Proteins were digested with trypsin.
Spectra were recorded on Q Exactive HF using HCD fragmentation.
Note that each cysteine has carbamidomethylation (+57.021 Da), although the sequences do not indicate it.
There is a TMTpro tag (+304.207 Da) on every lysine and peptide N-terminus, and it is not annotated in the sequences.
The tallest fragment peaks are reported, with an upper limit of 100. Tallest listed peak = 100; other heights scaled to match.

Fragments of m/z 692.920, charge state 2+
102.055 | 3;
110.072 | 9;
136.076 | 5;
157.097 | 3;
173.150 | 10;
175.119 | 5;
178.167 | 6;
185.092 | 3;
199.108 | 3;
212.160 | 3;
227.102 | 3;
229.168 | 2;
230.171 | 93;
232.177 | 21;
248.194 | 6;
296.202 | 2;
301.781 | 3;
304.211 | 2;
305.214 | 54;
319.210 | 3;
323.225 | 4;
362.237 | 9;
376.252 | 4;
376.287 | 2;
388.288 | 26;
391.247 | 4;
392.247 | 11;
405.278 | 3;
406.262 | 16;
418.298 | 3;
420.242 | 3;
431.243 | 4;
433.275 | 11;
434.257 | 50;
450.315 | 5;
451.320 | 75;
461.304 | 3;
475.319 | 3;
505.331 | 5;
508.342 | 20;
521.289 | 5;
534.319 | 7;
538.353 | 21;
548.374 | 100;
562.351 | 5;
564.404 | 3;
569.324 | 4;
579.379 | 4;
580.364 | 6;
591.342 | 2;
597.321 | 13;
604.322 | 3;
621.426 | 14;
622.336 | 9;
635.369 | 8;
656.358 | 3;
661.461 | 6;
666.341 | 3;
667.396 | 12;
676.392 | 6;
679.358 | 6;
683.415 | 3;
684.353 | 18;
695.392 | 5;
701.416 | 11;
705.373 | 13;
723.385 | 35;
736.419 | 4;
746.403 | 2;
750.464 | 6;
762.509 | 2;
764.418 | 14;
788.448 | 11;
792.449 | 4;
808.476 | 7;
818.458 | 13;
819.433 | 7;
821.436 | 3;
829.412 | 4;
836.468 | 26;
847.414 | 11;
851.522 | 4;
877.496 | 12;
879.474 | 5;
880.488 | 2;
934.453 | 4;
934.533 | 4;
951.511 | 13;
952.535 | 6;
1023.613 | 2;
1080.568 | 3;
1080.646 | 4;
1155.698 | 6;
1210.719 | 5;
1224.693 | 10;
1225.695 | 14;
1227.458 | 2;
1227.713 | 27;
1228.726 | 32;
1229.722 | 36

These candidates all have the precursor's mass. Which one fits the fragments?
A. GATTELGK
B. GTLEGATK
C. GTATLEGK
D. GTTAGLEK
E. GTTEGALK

Option A. Looking at matched b and y ions, we get 13 for A, 4 for B, 10 for C, 7 for D and 6 for E.

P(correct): 99%
Assignments: 451.320 y(1) | 508.342 y(2) | 621.426 y(3) | 750.464 y(4) | 851.522 y(5) | 1023.613 y(7) | 362.237 b(1) | 433.275 b(2) | 534.319 b(3) | 635.369 b(4) | 764.418 b(5) | 877.496 b(6) | 934.533 b(7) | 746.403 b(5)-H2O | 405.278 a(2) | 736.419 a(5) | 102.055 imm E | 305.214 cleaved tag